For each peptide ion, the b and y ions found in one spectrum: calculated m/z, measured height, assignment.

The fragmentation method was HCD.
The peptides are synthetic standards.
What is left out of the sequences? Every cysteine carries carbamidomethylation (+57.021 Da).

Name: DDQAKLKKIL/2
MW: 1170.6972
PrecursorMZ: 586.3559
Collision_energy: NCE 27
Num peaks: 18
132.102 3 y1
231.061 3 b2
245.186 15 y2
359.120 8 b3
373.281 8 y3
430.157 8 b4
464.267 24 b8^2+
471.329 15 y8^2+
501.376 5 y4
520.809 100 b9^2+
528.842 17 y9^2+
558.252 3 b5
614.460 5 y5
671.336 9 b6
742.555 5 y6
799.431 6 b7
813.592 6 y7
927.526 11 b8

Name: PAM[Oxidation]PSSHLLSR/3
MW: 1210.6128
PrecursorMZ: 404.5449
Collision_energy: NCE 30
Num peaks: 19
169.097 38 b2
175.119 24 y1
262.151 19 y2
313.193 23 y5^2+
316.133 21 b3
356.709 8 y6^2+
362.658 12 b7^2+
375.235 62 y3
400.225 15 y7^2+
448.751 100 y8^2+
488.319 80 y4
522.269 17 y9^2+
557.787 5 y10^2+
587.249 2 b6
625.378 21 y5
712.410 24 y6
724.308 2 b7
799.442 31 y7
896.495 77 y8

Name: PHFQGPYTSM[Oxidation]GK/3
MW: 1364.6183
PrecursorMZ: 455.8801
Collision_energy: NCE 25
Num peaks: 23
147.113 6 y1
204.134 7 y2
219.604 1 y4^2+
235.119 25 b2
255.627 6 b4^2+
270.128 8 y5^2+
284.137 9 b5^2+
332.664 20 b6^2+
351.170 7 y3
382.187 8 b3
400.186 55 y7^2+
414.195 4 b7^2+
428.697 13 y8^2+
438.202 42 y4
464.719 6 b8^2+
510.246 15 b4
539.249 100 y5
567.267 95 b5
664.320 3 b6
702.313 39 y6
799.365 9 y7
827.383 8 b7
856.387 4 y8

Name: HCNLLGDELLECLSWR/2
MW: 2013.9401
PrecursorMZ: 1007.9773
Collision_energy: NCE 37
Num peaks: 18
175.119 29 y1
298.097 100 b2
361.198 10 y2
412.140 38 b3
448.230 16 y3
525.224 36 b4
561.314 7 y4
638.308 10 b5
721.345 36 y5
850.388 11 y6
963.472 20 y7
1076.556 26 y8
1205.598 40 y9
1320.625 7 y10
1377.647 68 y11
1490.731 31 y12
1603.815 15 y13
1717.858 23 y14

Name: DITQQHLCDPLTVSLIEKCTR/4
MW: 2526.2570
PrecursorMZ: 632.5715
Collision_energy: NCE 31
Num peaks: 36
175.119 7 y1
229.118 47 b2
276.167 2 y2
282.650 6 y4^2+
330.166 4 b3
347.171 2 y5^2+
403.713 16 y6^2+
436.197 14 y3
460.255 12 y7^2+
472.934 9 y12^3+
503.771 23 y8^2+
511.276 2 y13^3+
553.305 19 y9^2+
564.292 34 y4
602.315 2 y15^3+
603.829 40 y10^2+
648.001 11 y16^3+
660.371 11 y11^2+
690.687 3 y17^3+
693.335 57 y5
708.898 51 y12^2+
733.373 2 y18^3+
761.372 23 b13^2+
766.411 14 y13^2+
767.056 100 y19^3+
806.419 60 y6
836.426 4 b7
846.426 25 y14^2+
902.968 15 y15^2+
919.503 25 y7
971.498 16 y16^2+
1006.535 58 y8
1105.603 17 y9
1111.484 3 b9
1206.651 19 y10
1416.788 3 y12

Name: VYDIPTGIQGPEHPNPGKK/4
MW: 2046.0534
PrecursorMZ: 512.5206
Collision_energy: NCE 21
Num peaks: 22
147.113 3 y1
354.189 3 y10^3+
378.166 2 b3
396.876 15 y11^3+
429.282 2 y4
434.570 8 y12^3+
453.577 4 y13^3+
487.260 7 y14^3+
491.250 13 b4
502.270 13 y9^2+
519.611 36 y15^3+
530.780 100 y10^2+
588.303 3 b5
594.810 78 y11^2+
640.378 4 y6
651.352 7 y12^2+
679.862 32 y13^2+
689.350 7 b6
730.386 4 y14^2+
746.372 57 b7
778.913 14 y15^2+
859.456 12 b8

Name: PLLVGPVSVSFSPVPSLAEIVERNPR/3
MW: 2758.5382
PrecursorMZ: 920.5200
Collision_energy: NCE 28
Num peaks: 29
175.119 1 y1
211.144 52 b2
271.662 4 y4^2+
272.172 3 y2
324.228 86 b3
423.297 43 b4
442.259 1 y7^2+
480.318 25 b5
542.316 2 y4
577.371 2 b6
676.439 10 b7
690.883 2 y12^2+
763.471 6 b8
788.944 12 y14^2+
832.460 15 y15^2+
862.540 5 b9
883.511 1 y7
905.994 15 y16^2+
949.510 46 y17^2+
999.044 16 y18^2+
1042.560 26 y19^2+
1092.095 3 y20^2+
1096.640 1 b11
1140.621 62 y21^2+
1169.132 100 y22^2+
1183.672 1 b12
1218.666 27 y23^2+
1275.208 8 y24^2+
1380.759 1 y12

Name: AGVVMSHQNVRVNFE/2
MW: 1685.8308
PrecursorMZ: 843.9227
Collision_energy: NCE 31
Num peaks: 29
148.060 7 y1
228.134 92 b3
295.129 13 y2
327.203 53 b4
409.172 4 y3
458.243 13 b5
545.275 8 b6
571.789 46 y9^2+
590.306 23 b11^2+
615.305 29 y10^2+
639.840 15 b12^2+
664.341 48 y5
680.825 52 y11^2+
682.334 17 b7
696.862 59 b13^2+
730.359 68 y12^2+
763.410 15 y6
770.396 25 b14^2+
779.893 21 y13^2+
808.404 13 y14^2+
810.393 17 b8
877.453 48 y7
924.436 9 b9
1005.511 72 y8
1023.504 16 b10
1142.570 72 y9
1229.602 100 y10
1360.643 67 y11
1459.711 11 y12

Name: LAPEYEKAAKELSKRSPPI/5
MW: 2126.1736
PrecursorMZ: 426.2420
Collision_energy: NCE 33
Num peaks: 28
132.102 18 y1
185.128 76 b2
229.155 100 y2
326.207 45 y3
392.737 14 y7^2+
413.239 6 y4
432.926 9 y12^3+
449.279 21 y8^2+
475.624 8 y13^3+
513.801 19 y9^2+
520.287 10 b14^3+
569.341 28 y5
572.993 39 y15^3+
577.848 23 y10^2+
613.367 38 y11^2+
616.007 28 y16^3+
648.358 20 y17^3+
648.885 56 y12^2+
697.436 15 y6
712.933 36 y13^2+
777.454 22 y14^2+
784.468 46 y7
857.978 5 b15^2+
858.986 14 y15^2+
897.552 24 y8
923.507 5 y16^2+
1026.594 19 y9
1296.763 3 y12